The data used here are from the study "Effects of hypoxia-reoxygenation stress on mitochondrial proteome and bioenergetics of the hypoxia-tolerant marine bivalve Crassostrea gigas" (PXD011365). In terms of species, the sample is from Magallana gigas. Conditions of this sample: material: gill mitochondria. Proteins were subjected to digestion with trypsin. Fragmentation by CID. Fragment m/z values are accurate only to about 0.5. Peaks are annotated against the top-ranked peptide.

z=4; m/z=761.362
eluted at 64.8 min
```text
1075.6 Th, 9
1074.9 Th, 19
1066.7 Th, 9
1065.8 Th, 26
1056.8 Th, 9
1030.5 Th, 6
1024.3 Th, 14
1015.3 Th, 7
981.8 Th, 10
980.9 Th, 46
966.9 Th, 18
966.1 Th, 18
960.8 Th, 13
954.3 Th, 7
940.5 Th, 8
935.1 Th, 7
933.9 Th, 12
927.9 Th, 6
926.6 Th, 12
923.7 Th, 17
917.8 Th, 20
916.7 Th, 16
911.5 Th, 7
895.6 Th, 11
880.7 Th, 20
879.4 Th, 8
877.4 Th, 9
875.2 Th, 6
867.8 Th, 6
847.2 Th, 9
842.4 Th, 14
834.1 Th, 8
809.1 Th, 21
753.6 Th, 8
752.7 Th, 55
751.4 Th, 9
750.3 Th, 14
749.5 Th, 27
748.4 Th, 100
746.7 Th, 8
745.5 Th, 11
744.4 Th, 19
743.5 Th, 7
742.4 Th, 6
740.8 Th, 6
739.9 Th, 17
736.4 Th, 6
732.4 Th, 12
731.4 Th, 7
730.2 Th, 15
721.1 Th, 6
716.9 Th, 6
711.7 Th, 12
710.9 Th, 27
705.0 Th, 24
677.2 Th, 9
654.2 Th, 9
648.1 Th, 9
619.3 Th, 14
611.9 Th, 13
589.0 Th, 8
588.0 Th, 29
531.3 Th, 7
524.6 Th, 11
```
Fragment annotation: 619.3: y5+, 748.4: y6+, 895.6: y7+, 588.0: b10++, 980.9: b17++, 1024.3: b18++, 1074.9: b19++, 842.4: b15++ or b7-H2O+, 877.4: y7-H2O+ or y15-H2O++, 749.5: y6+ isotope
Call: LLTFTFHKADPEGPEFESTFENTEQK (90%)
Molecular formula: C138H200N32O46
Calculated monoisotopic mass: 3041.4294 Da
Explained intensity: 30%
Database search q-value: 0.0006
Measured neutral mass: 3041.419 Da
Order not fixed by the main ion series: L1-D10, P11-E17, N22-K26